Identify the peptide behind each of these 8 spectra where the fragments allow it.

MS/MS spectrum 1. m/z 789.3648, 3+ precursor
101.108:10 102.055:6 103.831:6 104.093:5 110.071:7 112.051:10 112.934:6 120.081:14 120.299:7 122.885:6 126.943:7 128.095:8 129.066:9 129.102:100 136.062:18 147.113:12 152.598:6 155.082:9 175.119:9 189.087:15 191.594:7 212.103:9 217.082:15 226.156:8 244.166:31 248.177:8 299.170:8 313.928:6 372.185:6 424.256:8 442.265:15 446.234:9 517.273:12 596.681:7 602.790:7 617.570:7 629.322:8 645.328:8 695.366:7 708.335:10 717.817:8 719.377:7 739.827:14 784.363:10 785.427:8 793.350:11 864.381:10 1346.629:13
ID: no peptide assigned

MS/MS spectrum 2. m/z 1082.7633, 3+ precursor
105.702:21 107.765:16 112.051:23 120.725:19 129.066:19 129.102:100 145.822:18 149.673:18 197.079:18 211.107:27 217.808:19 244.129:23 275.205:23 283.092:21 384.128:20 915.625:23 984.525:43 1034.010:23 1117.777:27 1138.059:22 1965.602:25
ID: none found

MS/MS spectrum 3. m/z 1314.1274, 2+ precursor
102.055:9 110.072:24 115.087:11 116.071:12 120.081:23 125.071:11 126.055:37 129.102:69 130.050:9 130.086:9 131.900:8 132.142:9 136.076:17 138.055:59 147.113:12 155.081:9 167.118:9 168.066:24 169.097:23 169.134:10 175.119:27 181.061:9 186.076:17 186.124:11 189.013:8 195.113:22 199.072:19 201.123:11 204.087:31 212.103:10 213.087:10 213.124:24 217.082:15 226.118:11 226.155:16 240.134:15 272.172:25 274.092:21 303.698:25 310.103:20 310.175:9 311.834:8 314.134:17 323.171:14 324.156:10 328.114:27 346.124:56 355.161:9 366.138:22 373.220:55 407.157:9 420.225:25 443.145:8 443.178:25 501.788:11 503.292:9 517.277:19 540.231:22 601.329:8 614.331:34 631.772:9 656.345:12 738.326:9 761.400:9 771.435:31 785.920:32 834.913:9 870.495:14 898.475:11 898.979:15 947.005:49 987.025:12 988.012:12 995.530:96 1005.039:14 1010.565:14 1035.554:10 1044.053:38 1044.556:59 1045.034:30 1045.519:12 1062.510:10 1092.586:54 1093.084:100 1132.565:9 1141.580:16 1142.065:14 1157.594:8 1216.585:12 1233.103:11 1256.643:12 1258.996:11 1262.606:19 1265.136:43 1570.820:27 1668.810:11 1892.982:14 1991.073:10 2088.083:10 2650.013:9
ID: [+42.0106]-SSEPPPPPQPPTHQAS[+79.9663]VGLLDTPR
Probability: 0.95
Molecular formula: C112H176N31O40P | Intensity explained: 56%
Peaks accounted for: 102.055 a1 | 110.072 imm(H) | 130.050 b1 | 167.118 int(PP-CO) | 175.119 y1 | 195.113 int(PP) | 199.072 b2-H2O | 217.082 b2 | 226.118 int(PQ) | 272.172 y2 | 314.134 int(SEP) | 323.171 int(PPQ) | 324.156 int(EPP) | 328.114 b3-H2O | 346.124 b3 | 373.220 y3 | 420.225 int(PPPQ) | 443.178 b4 | 517.277 int(PPPPQ) | 540.231 b5 | 601.329 y5 | 614.331 int(PPPPPQ) | 771.435 y7 | 785.920 y15-H3PO4(2+) | 834.913 y15(2+) | 870.495 y8 | 898.475 y17-H3PO4(2+) | 898.979 y17-H3PO4(2+) isotope | 947.005 y18-H3PO4(2+) | 995.530 y19-H3PO4(2+) | 1010.565 y10-H3PO4 | 1044.053 y20-H3PO4(2+) | 1044.556 y20-H3PO4(2+) isotope | 1092.586 y21-H3PO4(2+) | 1093.084 y21-H3PO4(2+) isotope | 1132.565 y21-H2O(2+) | 1141.580 y21(2+) | 1142.065 y21(2+) isotope | 1265.136 p-H3PO4(2+) | 1570.820 y15-H3PO4 | 1668.810 y15 | 1892.982 y18-H3PO4

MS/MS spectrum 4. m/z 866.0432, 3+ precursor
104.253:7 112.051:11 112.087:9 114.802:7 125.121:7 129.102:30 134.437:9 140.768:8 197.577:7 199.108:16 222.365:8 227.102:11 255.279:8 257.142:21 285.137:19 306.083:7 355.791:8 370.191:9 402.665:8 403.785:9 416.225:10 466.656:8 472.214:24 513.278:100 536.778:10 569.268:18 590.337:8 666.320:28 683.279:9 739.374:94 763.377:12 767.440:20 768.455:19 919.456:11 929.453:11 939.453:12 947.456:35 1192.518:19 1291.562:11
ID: not identified

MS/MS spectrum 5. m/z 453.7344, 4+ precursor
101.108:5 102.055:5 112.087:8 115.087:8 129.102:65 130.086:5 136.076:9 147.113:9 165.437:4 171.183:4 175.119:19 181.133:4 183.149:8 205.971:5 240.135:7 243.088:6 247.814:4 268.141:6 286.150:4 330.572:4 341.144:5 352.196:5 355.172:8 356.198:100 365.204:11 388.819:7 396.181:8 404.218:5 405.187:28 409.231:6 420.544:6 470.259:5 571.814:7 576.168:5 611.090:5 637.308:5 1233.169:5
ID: no reliable match

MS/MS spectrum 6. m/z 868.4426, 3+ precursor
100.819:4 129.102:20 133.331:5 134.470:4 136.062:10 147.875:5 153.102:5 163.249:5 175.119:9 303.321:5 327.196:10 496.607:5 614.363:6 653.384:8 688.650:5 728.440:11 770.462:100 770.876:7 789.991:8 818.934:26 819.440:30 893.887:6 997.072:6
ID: no reliable match

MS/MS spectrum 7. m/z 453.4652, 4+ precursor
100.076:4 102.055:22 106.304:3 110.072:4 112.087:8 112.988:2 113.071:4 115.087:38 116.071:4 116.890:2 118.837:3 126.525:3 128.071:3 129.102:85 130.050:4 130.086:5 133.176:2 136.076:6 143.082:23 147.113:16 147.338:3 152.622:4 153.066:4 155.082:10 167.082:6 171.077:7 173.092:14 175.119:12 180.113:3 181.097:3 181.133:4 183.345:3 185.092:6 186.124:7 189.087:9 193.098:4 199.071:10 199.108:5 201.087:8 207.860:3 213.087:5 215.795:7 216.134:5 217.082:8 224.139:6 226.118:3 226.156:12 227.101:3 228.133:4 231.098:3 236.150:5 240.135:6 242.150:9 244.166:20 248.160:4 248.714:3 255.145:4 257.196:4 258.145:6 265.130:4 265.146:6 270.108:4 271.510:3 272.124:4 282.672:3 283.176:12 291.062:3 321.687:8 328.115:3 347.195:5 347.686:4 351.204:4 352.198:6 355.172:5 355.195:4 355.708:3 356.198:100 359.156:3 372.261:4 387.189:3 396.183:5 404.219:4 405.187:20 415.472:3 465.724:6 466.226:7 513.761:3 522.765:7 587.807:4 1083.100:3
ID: no reliable match

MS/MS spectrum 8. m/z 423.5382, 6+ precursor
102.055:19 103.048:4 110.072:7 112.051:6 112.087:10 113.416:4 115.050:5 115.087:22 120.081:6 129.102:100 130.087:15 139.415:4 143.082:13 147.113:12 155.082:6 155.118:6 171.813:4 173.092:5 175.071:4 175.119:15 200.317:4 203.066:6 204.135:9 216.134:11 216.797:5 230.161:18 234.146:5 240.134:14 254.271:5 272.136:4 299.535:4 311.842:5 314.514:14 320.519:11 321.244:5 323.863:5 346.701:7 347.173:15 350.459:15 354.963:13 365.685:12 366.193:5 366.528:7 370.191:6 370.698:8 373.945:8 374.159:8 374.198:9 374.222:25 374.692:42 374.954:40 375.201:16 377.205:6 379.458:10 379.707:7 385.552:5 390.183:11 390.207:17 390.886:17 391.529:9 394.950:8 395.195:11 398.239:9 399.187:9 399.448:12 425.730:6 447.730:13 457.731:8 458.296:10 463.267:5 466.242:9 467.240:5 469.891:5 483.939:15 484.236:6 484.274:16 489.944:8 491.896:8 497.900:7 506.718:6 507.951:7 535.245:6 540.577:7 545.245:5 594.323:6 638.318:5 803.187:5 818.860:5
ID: no peptide assigned

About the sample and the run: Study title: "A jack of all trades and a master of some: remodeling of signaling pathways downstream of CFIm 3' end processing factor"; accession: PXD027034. The sample analysed here came from Homo sapiens. The spectra were recorded on Q Exactive HF.